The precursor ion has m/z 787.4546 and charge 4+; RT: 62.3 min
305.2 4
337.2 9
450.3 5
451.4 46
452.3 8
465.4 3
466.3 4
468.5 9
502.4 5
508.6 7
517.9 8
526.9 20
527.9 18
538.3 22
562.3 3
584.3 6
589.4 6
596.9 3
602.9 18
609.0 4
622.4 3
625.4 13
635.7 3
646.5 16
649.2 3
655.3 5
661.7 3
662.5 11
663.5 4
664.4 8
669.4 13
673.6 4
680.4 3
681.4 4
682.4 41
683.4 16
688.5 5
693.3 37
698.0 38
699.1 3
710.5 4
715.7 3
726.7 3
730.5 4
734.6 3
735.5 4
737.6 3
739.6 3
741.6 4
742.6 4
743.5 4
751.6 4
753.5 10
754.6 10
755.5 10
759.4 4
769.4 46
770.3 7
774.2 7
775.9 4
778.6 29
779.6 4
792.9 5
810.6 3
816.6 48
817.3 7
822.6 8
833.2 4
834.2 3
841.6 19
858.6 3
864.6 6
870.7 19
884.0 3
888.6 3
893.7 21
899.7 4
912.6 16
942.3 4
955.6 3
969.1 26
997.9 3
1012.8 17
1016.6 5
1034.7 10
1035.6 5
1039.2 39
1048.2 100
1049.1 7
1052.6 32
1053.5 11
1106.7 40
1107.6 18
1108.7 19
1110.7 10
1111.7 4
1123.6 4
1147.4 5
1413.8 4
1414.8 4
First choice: [TMTpro]-FVAK[TMTpro]PTAAPSSSALSAPTTAGSSK[TMTpro] (99%)
Theoretical neutral mass: 3145.7805 Da | Bonds covered: 12 of 23 | Source protein: Transcription elongation factor B polypeptide 3 (EloA, Q9VCP0) | Residues: 314-337 | Stretches of unproven order: F1-A3, K4-S11, S12-L14
Assignments:
| m/z | ion |
|---|---|
| 1048.2 | b16^2 |
| 451.4 | y1 |
| 682.4 | y4 |
| 1106.7 | y9-NH3 |
| 1039.2 | b16-H2O^2 |
| 698.0 | y12^2 or b8^2 |
| 1052.6 | y8 |
| 969.1 | b14^2 |
| 538.3 | y2 |
| 526.9 | y8^2 |
| 1107.6 | y9-NH3 M+1 |
| 1012.8 | b15^2 |
| 912.6 | y17^2 or b13^2 |
| 683.4 | y4 M+1 |
| 625.4 | y3 |
| 662.5 | b7^2 or y11^2 |
| 1053.5 | y8 M+1 |
| 1034.7 | y8-H2O |
| 753.5 | y5 |
| 664.4 | y4-H2O |
| 1147.4 | b18^2 |
| 741.6 | y13^2 |
| 1123.6 | y9 |
| 622.4 | b3 |
| 955.6 | y7 |

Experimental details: The analysed material came from Drosophila melanogaster. Sample details: material: larval brain; extract: streptavidin pull-down of biotinylated proteins. Proteins were proteolysed with trypsin. Tandem mass spectra were obtained on Orbitrap Fusion Lumos by means of CID fragmentation. Fragments were measured at unit resolution, so match them within 0.5 m/z.